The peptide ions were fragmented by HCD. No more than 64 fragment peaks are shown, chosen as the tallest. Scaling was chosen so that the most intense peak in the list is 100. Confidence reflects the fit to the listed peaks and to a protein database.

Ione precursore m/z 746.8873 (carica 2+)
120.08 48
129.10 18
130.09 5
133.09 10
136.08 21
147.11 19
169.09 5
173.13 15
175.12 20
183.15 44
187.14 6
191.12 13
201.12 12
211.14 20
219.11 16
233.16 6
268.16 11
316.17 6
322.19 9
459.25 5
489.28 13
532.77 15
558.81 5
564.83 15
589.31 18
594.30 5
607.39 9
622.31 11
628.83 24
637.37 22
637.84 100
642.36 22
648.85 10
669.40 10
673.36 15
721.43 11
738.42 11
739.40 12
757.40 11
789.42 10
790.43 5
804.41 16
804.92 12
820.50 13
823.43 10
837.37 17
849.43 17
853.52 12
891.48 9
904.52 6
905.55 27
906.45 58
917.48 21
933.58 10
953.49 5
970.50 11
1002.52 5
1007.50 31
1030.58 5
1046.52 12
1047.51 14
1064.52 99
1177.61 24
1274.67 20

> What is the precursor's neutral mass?
1491.760 Da, which is the difference m/z − 1.00728 multiplied by 2.

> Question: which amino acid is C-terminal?
Arginine, symbol R.

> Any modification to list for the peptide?
Nope.

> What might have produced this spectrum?
FAPLGTGGGLYHFR
Conf.: firm, 99%

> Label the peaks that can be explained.
immonium F at 120.08, immonium Y at 136.08, y1 at 175.12, PL-CO internal at 183.15, a2 at 191.12, PL internal at 211.14, b2 at 219.11, PLG internal at 268.16, b3 at 316.17, y2 at 322.19, y3 at 459.25, y10++ at 532.77, y11++ at 589.31, y4 at 622.31, y12-H2O++ at 628.83, y12++ at 637.84, y13++ at 673.36, y7 at 849.43, y8 at 906.45, y9 at 1007.50, y10-H2O at 1046.52, y10-NH3 at 1047.51, y10 at 1064.52, y11 at 1177.61, y12 at 1274.67

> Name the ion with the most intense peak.
It is y12++ at m/z 637.84: the last 12 residues (PLGTGGGLYHFR), charge 2+.

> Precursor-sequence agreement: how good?
The calculated m/z is 746.8884, so the error is -1.5 ppm.

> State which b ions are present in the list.
b2 and b3.